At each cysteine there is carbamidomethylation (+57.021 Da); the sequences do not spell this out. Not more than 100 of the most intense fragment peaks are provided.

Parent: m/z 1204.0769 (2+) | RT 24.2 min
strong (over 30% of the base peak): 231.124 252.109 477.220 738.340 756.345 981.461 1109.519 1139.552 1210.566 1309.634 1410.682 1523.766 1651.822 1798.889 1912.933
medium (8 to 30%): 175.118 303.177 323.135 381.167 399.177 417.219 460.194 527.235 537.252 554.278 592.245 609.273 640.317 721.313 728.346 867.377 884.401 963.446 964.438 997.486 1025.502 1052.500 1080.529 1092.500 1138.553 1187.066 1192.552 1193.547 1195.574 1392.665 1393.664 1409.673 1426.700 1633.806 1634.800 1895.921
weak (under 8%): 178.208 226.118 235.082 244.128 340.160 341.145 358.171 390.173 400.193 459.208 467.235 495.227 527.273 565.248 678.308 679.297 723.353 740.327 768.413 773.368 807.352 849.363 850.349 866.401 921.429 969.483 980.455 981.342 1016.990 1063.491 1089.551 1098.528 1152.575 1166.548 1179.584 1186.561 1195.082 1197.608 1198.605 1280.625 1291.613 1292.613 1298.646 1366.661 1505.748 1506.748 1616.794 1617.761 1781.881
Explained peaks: 175.118 y1 | 244.128 int(DK) | 252.109 int(HN) | 303.177 y2 | 340.160 b3-H2O | 341.145 b3-NH3 | 358.171 b3 | 390.173 int(NFQ) | 399.177 int(HNF) | 400.193 y3-NH3 | 417.219 y3 | 467.235 a4 | 477.220 b4-H2O | 495.227 b4 | 527.235 int(HNFQ) | 527.273 int(KHNF) | 537.252 y4-NH3 | 554.278 y4 | 565.248 int(P[Oxidation]QWH) | 592.245 b5-NH3 | 609.273 b5 | 679.297 int(P[Oxidation]QWHN) | 728.346 a6 | 756.345 b6 | 807.352 int(P[Oxidation]QWHNQ) | 867.377 b7-NH3 | 884.401 b7 | 964.438 y7-NH3 | 969.483 a8 | 980.455 b8-NH3 | 981.461 y7 | 997.486 b8 | 1016.990 y17-NH3^2+ | 1025.502 y17^2+ | 1052.500 y8 | 1089.551 y18^2+ | 1092.500 y9-NH3 | 1098.528 b9 | 1109.519 y9 | 1138.553 y19-NH3^2+ | 1179.584 b10-H2O | 1192.552 y10-H2O | 1193.547 y10-NH3 | 1195.082 p-H2O^2+ | 1195.574 p-NH3^2+ | 1197.608 b10 | 1198.605 b10 isotope | 1210.566 y10 | 1280.625 b11-H2O | 1292.613 y11-NH3 | 1298.646 b11 | 1309.634 y11 | 1392.665 y12-H2O | 1393.664 y12-NH3 | 1409.673 b13-NH3 | 1410.682 y12 | 1426.700 b13 | 1505.748 y13-H2O | 1506.748 y13-NH3 | 1523.766 y13 | 1633.806 y14-H2O | 1634.800 y14-NH3 | 1651.822 y14 | 1781.881 y15-NH3 | 1798.889 y15 | 1895.921 y16-NH3 | 1912.933 y16
Peptide call: NDKHNFQLTVTGAP[Oxidation]QWHNQR 40% / NDKHNFQLTVTGAPQW[Oxidation]HNQR 35%
Neutral mass: 2406.139 Da

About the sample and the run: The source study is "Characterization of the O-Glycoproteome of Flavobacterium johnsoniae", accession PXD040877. Sample source (organism): Flavobacterium johnsoniae UW101. Conditions of this sample: strain: UW101; material: soluble fraction; extract: SDS-PAGE gel bands, trypsin digest. Peptides were generated by digestion with trypsin. Data were collected on Orbitrap Fusion Lumos.